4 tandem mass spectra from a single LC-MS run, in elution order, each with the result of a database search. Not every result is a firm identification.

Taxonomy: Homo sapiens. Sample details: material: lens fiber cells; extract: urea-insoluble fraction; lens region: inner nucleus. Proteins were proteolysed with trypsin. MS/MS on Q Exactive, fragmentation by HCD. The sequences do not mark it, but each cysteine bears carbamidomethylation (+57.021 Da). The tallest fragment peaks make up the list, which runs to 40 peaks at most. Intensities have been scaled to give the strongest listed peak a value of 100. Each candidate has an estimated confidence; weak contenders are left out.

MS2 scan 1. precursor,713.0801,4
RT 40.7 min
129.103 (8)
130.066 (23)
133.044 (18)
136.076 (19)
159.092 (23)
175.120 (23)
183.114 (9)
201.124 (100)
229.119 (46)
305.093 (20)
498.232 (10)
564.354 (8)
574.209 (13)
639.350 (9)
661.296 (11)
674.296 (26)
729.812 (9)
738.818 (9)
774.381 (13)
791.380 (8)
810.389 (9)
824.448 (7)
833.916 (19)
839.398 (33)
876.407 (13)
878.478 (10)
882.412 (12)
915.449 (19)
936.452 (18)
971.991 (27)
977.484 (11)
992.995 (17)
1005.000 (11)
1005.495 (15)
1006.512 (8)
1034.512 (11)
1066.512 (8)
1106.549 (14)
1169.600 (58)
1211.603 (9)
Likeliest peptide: VESGCWM[Oxidation]IYERPNYQGHQYFLR (weak, 60%) / something unlisted (weak, 40%)
Ions assigned:
175.120: y1
1211.603: y9
229.119: b2
201.124: a2
305.093: internal SGC
133.044: imm C(cam)
136.076: imm Y
159.092: imm W

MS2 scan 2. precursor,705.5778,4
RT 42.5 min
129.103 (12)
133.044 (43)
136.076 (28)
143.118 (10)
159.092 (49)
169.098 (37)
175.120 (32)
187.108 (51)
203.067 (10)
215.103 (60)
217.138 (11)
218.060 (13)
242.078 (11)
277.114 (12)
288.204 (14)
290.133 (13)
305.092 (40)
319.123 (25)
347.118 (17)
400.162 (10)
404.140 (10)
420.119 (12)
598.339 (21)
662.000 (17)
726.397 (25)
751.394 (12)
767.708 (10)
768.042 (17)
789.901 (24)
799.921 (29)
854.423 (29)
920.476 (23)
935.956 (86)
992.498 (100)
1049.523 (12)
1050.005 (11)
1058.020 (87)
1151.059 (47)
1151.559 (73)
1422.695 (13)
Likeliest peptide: VDSGCWMLYERPNYQGHQYFLR (very strong, 99%)
Formula: C127H179N35O35S2 | Share of listed intensity explained: 84% | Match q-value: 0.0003 | Order not shown by the fragments: V1-D2, S3-C5, P12-Q15, G16-H17, Y19-F20
Ions assigned:
175.120: y1
288.204: y2
598.339: y4
726.397: y5
920.476: y7
1422.695: y11
789.901: y12++
854.423: y13++
935.956: y14++
992.498: y15++
662.000: y15+++
1058.020: y16++
1151.059: y17++
767.708: y17+++
215.103: b2
187.108: a2
203.067: internal DS
218.060: internal GC
305.092: internal SGC
319.123: internal CW-CO
347.118: internal CW
404.140: internal GCW
420.119: internal DSGC
133.044: imm C(cam)
136.076: imm Y
159.092: imm W
768.042: y17+++ M+1
1151.559: y17++ M+1

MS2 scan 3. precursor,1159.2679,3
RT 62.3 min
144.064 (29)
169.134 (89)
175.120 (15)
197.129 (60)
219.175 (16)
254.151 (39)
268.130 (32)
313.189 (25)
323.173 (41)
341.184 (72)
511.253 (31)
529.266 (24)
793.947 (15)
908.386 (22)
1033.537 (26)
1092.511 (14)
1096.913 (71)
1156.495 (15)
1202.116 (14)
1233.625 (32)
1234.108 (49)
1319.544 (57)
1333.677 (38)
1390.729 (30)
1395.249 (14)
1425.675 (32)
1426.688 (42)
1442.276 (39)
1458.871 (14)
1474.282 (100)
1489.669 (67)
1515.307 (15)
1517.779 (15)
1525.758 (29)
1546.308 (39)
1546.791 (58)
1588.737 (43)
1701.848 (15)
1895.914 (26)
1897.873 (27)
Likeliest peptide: TSPVGSPALSIGLSVTLGHLVGIYFTGCSM[Oxidation]NPAR (strong, 90%)
Formula: C153H247N41O47S2 | Share of listed intensity explained: 56% | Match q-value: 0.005 | Order not shown by the fragments: T1-V4, P7-L9, S10-I11, G12-L17, G18-H19, G22-I23, F25-T26, G27-A33
Ions assigned:
175.120: y1
908.386: y8
1156.495: y10
1319.544: y11
1489.669: y13
1588.737: y14
1701.848: y15
1895.914: y17
1233.625: y23++
1333.677: y25++
1474.282: y28++
1517.779: y29++
1546.308: y30++
529.266: b6
1425.675: y13-CH4SO
1442.276: y28-CH4SO++
268.130: b3-H2O
511.253: b6-H2O
254.151: internal PVG
341.184: internal SPVG
1426.688: y13-CH4SO M+1

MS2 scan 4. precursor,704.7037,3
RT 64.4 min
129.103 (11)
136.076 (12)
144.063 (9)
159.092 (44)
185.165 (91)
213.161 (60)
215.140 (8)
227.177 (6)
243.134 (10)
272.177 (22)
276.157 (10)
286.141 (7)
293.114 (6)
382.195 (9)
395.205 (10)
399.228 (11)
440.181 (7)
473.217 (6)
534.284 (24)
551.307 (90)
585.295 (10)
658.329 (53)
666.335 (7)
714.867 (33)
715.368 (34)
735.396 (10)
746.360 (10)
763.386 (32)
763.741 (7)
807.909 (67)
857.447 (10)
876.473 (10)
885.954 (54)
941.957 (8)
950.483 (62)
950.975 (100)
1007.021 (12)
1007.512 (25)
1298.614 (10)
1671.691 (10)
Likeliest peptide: no confident match